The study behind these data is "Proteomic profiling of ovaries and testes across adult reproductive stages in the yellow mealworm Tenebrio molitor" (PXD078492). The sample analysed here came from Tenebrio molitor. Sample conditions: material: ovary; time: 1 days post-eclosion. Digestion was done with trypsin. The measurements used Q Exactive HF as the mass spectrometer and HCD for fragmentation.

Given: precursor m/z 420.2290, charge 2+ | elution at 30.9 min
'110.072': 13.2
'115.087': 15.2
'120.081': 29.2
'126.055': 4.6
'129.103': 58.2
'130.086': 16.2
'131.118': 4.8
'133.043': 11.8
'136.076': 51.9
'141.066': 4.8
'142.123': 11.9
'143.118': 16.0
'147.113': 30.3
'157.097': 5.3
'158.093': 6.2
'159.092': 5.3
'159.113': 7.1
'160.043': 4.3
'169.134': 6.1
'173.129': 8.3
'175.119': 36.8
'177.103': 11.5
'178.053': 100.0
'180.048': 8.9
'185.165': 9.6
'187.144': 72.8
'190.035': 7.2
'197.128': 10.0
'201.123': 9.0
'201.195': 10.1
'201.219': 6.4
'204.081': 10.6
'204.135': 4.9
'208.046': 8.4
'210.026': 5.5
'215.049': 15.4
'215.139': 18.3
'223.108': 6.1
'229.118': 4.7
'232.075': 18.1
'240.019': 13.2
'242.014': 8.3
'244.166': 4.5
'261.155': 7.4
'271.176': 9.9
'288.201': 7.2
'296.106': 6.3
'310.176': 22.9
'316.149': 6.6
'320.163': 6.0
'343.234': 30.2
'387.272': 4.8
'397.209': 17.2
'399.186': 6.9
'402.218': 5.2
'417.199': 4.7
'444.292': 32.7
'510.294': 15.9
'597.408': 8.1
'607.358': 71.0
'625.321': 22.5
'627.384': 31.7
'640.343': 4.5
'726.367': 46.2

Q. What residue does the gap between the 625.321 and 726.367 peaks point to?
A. Difference 101.046, in line with threonine (T) (residue mass 101.048).

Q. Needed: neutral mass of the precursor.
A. By the relation M = (m/z − 1.00728) × 2, M is 838.443 Da.

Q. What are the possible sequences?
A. ITDLSYK, very high

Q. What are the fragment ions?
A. 187.144 -> a2, 129.103 -> y1-H2O, 136.076 -> Y immonium, 726.367 -> y6, 147.113 -> y1, 310.176 -> y2, 625.321 -> y5, 215.139 -> b2, 397.209 -> y3, 130.086 -> y1-NH3, 510.294 -> y4, 197.128 -> b2-H2O, 316.149 -> internal-DLS, 417.199 -> internal-TDLS

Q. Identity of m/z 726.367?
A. Peak m/z 726.367 -> y6: the last 6 residues (TDLSYK), charge 1+.

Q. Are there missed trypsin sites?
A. Zero.

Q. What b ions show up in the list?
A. b2.

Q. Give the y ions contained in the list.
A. y1, y2, y3, y4, y5 and y6.